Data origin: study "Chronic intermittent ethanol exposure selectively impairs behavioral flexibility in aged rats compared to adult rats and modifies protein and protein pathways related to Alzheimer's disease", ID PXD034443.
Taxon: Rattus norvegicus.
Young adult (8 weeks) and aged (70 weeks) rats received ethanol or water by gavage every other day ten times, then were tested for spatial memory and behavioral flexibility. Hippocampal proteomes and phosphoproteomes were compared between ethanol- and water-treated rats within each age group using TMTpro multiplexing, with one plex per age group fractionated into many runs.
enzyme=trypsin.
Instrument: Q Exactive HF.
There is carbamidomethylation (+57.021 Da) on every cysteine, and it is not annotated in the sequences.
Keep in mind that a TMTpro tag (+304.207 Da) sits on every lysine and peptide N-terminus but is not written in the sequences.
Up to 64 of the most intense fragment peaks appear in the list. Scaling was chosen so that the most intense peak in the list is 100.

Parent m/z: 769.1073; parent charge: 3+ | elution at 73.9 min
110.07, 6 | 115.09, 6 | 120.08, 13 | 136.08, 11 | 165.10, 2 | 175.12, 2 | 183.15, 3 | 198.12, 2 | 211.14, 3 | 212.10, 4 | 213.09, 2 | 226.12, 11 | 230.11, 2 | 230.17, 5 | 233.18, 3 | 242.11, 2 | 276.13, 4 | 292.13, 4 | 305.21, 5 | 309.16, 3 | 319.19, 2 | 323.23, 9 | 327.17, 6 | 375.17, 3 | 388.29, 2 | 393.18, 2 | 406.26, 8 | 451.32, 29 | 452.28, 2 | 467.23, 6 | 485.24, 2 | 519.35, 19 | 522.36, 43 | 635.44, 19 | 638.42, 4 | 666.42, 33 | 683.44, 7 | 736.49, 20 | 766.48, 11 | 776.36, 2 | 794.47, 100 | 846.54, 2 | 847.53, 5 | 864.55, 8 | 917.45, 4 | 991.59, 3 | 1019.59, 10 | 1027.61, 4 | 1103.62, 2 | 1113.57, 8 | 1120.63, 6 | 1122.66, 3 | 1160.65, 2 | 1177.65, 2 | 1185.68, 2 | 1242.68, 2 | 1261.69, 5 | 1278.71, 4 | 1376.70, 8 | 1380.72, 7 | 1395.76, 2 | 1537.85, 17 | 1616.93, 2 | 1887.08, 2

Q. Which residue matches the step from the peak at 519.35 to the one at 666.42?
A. gap=147.07; residue=phenylalanine (F); residue mass=147.07

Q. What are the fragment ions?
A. 451.32 [y_1]; 522.36 [y_2]; 635.44 [y_3]; 736.49 [y_4]; 864.55 [y_5]; 1027.61 [y_6]; 1185.68 [y_8]; 406.26 [b_1]; 519.35 [b_2]; 666.42 [b_3]; 794.47 [b_4]; 1019.59 [b_6]; 1120.63 [b_7]; 1177.65 [b_8]; 1278.71 [b_9]; 846.54 [y_5-H2O]; 847.53 [y_5-NH3]; 638.42 [a_3]; 766.48 [a_4]; 991.59 [a_6]; 198.12 [internal QP-CO]; 212.10 [internal QT-H2O]; 226.12 [internal QP]; 230.11 [internal QT]; 276.13 [internal FQ]; 292.13 [internal YQ]; 309.16 [internal PQT-H2O]; 327.17 [internal PQT]; 375.17 [internal TYQ-H2O]; 393.18 [internal TYQ]; 485.24 [internal PQTGT]; 120.08 [immonium F]; 136.08 [immonium Y]; 305.21 [whole tag]

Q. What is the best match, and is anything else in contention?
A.
#1 TLFQPQTGTYQTLAK: 99%

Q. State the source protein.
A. SEC24 homolog C, COPII coat complex component (Sec24c, A0A0G2K626), residues 695 to 709.

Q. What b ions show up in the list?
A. b1, b2, b3, b4, b6, b7, b8 and b9.

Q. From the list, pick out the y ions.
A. y1, y2, y3, y4, y5, y6 and y8.